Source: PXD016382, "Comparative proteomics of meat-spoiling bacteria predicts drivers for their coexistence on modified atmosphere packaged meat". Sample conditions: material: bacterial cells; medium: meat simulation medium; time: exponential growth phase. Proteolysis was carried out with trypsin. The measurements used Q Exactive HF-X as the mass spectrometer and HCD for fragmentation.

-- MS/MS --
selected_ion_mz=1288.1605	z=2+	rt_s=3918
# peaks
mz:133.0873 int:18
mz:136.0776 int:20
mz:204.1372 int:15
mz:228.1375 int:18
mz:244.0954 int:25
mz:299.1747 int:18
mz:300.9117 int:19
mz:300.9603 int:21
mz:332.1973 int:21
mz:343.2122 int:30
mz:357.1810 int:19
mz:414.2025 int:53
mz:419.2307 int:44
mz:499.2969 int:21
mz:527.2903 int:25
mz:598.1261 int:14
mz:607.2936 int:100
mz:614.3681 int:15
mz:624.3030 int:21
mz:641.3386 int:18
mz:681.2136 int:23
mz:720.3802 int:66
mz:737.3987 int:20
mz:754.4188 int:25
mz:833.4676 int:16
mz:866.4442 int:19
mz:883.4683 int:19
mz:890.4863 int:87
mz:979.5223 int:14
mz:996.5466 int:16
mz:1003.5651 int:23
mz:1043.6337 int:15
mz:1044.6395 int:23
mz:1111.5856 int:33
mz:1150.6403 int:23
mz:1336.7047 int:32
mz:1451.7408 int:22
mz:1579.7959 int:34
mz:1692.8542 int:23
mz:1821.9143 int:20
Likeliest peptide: GLQDINLEIQDGEFIGIIGMSGAGK
Estimated confidence: very likely
Close rivals: none
Monoisotopic mass: 2574.3000 Da; Precursor mass error: +2.5 ppm; Matched intensity: 77%; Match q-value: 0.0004; Neutral mass: 2574.306 Da; Residues the ladder does not order: G1-Q3, G12-E13, G19-M20, G22-A23, G24-K25
Ions assigned: 204.1372 (y2), 332.1973 (y4), 419.2307 (y5), 607.2936 (y7), 720.3802 (y8), 833.4676 (y9), 890.4863 (y10), 1003.5651 (y11), 1150.6403 (y12), 1336.7047 (y14), 1451.7408 (y15), 1579.7959 (y16), 1821.9143 (y18), 299.1747 (b3), 414.2025 (b4), 527.2903 (b5), 641.3386 (b6), 754.4188 (b7), 883.4683 (b8), 996.5466 (b9), 624.3030 (b6-NH3), 737.3987 (b7-NH3), 866.4442 (b8-NH3), 979.5223 (b9-NH3), 499.2969 (a5), 228.1375 (int(IN)), 244.0954 (int(QD)), 357.1810 (int(LQD))